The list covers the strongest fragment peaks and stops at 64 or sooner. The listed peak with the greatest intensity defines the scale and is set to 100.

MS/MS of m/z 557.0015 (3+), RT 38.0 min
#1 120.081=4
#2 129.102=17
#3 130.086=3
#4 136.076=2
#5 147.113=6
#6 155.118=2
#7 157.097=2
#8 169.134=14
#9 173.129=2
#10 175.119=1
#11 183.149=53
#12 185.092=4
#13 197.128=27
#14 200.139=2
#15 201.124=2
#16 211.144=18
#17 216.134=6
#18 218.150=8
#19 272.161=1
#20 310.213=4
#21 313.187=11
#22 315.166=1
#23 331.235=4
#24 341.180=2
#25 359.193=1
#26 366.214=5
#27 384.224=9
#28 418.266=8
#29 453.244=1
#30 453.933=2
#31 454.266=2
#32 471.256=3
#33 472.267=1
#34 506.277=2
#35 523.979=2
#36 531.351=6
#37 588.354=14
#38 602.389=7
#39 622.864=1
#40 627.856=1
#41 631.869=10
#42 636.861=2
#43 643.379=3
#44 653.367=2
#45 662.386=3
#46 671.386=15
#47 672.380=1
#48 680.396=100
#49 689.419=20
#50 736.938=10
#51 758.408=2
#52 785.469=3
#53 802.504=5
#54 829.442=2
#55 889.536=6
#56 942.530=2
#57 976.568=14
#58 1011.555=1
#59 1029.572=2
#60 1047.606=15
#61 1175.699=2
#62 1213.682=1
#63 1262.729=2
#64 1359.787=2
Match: VPIPSKASSLSALSLAK
Match confidence: almost certain
Modified residues: none | Explained intensity: 90% | Measured neutral mass: 1667.983 Da
Annotation:
| m/z | ion |
|---|---|
| 147.113 | y1 |
| 218.150 | y2 |
| 331.235 | y3 |
| 418.266 | y4 |
| 531.351 | y5 |
| 602.389 | y6 |
| 689.419 | y7 |
| 802.504 | y8 |
| 889.536 | y9 |
| 976.568 | y10 |
| 1047.606 | y11 |
| 1175.699 | y12 |
| 588.354 | y12++ |
| 1262.729 | y13 |
| 631.869 | y13++ |
| 1359.787 | y14 |
| 680.396 | y14++ |
| 453.933 | y14+++ |
| 736.938 | y15++ |
| 785.469 | y16++ |
| 523.979 | y16+++ |
| 197.128 | b2 |
| 310.213 | b3 |
| 129.102 | y1-H2O |
| 130.086 | y1-NH3 |
| 200.139 | y2-H2O |
| 201.124 | y2-NH3 |
| 622.864 | y13-H2O++ |
| 671.386 | y14-H2O++ |
| 169.134 | a2 |
| 157.097 | int. PS-CO |
| 183.149 | int. PI-CO |
| 185.092 | int. PS |
| 211.144 | int. PI |
| 216.134 | int. SK |
| 272.161 | int. LSA |
| 313.187 | int. PSK |
| 359.193 | int. ASSL |
| 384.224 | int. PSKA |
| 471.256 | int. PSKAS |
| 454.266 | y14+++ M+1 |

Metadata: Conditions of this sample: run type: standard. Fragmented using HCD. Material: synthetic peptides.